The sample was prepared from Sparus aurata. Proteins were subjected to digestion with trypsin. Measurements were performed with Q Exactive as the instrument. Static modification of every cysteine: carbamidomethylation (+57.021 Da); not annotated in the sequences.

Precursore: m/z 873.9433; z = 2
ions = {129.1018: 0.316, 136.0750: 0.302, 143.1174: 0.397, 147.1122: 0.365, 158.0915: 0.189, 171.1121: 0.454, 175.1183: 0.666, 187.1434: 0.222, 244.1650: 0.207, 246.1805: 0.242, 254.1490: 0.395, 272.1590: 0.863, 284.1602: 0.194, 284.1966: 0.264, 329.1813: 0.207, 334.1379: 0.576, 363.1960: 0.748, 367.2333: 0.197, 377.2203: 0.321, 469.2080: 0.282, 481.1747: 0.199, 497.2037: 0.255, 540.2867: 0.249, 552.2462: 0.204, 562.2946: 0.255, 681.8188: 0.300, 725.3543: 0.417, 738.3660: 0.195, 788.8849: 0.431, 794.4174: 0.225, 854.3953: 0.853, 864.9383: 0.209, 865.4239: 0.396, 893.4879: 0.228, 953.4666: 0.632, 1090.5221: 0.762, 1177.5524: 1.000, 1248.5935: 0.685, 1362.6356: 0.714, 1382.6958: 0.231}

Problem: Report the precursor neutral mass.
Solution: Neutral mass = 2 × (m/z − 1.00728) = 1745.872 Da.

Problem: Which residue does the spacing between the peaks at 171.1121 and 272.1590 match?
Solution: Spacing 101.0469 -> threonine (T), residue mass 101.0477.

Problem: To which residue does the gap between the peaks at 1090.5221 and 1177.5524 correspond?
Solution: Observed 87.0303, residue mass 87.0320, matched to serine (S).

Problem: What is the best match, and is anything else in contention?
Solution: GITINASHVEYTTANR, 99%

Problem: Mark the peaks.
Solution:
136.0750	Y immonium
143.1174	a2
158.0915	y1-NH3
171.1121	b2
175.1183	y1
244.1650	a3
254.1490	b3-H2O
272.1590	b3
329.1813	internal TIN
367.2333	b4-H2O
562.2946	y5
681.8188	y12 2+
725.3543	y6
738.3660	y13 2+
788.8849	y14 2+
794.4174	b8
854.3953	y7
864.9383	precursor-H2O 2+
865.4239	precursor-NH3 2+
893.4879	b9
953.4666	y8
1090.5221	y9
1177.5524	y10
1248.5935	y11
1362.6356	y12

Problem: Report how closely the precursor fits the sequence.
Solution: That is an error of +1.4 ppm, since the calculated m/z is 873.9421.

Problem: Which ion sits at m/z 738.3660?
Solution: m/z 738.3660 represents y13 2+, namely the last 13 residues (INASHVEYTTANR), charge 2+.

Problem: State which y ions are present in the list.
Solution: y1, y5, y6, y7, y8, y9, y10, y11, y12, y13 and y14.

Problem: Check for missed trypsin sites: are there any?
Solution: Missed cleavages: none.